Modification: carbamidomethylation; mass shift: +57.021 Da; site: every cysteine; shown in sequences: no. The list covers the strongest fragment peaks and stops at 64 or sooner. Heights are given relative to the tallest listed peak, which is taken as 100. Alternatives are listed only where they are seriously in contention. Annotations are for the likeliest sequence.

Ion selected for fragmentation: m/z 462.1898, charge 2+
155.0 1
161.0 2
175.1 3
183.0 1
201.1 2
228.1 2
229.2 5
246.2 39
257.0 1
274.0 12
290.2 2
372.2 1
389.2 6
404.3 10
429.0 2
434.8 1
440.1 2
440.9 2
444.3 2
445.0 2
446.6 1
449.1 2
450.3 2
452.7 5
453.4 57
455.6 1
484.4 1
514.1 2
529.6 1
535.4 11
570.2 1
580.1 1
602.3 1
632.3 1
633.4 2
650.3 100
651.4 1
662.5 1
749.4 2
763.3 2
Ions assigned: y1 175.1 | a2 246.2 | b2 274.0 | y2 290.2 | b3 389.2 | y3 404.3 | precursor-H2O(2+) 453.4 | y4 535.4 | y5 650.3 | y5 iso1 651.4
ID: CIDMNDR [0.99]
Chemical formula: C34H58N12O14S2 | Precursor mass error: +1.5 ppm | Explained intensity: 82% | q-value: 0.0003 | Neutral mass: 922.365 Da

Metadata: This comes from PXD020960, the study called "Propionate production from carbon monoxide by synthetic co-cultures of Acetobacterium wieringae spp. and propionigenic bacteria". Species in the dataset: Acetobacterium wieringae and Anaerotignum neopropionicum DSM 3847. Sample conditions: strain: Acetobacterium wieringae strain JM + Anaerotignum neopropionicum DSM 3847; material: cell pellet; treatment: carbon monoxide with 20 mM acetate; medium: basal medium with 1 mM formate, 0.1 g/L yeast extract, 20 mM acetate, CO/N2/CO2 (50:30:20) headspace; time: day 4; extract: SDS lysate, in-gel trypsin digest; fraction: gel slice 1. Protease used: trypsin. The mass spectrometer used was LTQ Orbitrap, with CID as the fragmentation method. Expect fragment mass errors of up to 0.5 m/z.